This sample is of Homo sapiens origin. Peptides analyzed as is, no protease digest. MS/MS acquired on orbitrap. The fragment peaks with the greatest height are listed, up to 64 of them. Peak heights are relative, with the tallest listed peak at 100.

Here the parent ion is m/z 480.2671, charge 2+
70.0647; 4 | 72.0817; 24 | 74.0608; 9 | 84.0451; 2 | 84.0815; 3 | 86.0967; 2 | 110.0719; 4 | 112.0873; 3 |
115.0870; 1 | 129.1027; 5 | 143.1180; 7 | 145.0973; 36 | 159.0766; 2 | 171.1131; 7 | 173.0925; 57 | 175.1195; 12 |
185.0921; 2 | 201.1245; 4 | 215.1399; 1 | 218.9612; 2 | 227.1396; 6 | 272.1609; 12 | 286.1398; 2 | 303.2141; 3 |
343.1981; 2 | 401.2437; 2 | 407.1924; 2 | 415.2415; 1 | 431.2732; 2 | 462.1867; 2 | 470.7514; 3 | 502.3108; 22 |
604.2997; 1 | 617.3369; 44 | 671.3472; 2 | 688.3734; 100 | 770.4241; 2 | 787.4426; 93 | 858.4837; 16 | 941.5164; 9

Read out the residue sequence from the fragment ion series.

The precursor is at m/z 480.2671, its charge is 2+, and its neutral mass is 958.520 Da.

y ions: C-terminus first, starting mass water plus a proton (19.018):
y1 175.1195: +156.1017 = R
y2 303.2141: +128.0946 = K
y3 431.2732: +128.0591 = Q
y4 502.3108: +71.0376 = A
y5 617.3369: +115.0261 = D
y6 688.3734: +71.0365 = A
y7 787.4426: +99.0692 = V
y8 858.4837: +71.0411 = A
Interval from the last y ion to the full peptide (MH+): 101.04 = T

b series | from N-terminus | start H+ (1.007):
b2 173.0925: +172.0852 = a mass that would fit A + T
b3 272.1609: +99.0684 = V
b4 343.1981: +71.0372 = A

Spectrum assigned to TAVADAQKR (calc. 958.520 Da).

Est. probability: 0.99
Peak labels: 688.3734 [y6], 787.4426 [y7], 173.0925 [b2], 617.3369 [y5], 145.0973 [a2], 72.0817 [imm. V], 502.3108 [y4], 858.4837 [y8], 272.1609 [b3], 175.1195 [y1], 74.0608 [a1], 171.1131 [internal AV], 143.1180 [internal AV-CO], 84.0815 [imm. K-NH3], 303.2141 [y2], 112.0873 [imm. R-NH3], 286.1398 [internal VAD], 671.3472 [y6-NH3], 431.2732 [y3], 84.0451 [imm. Q-NH3], 343.1981 [b4], 770.4241 [y7-NH3]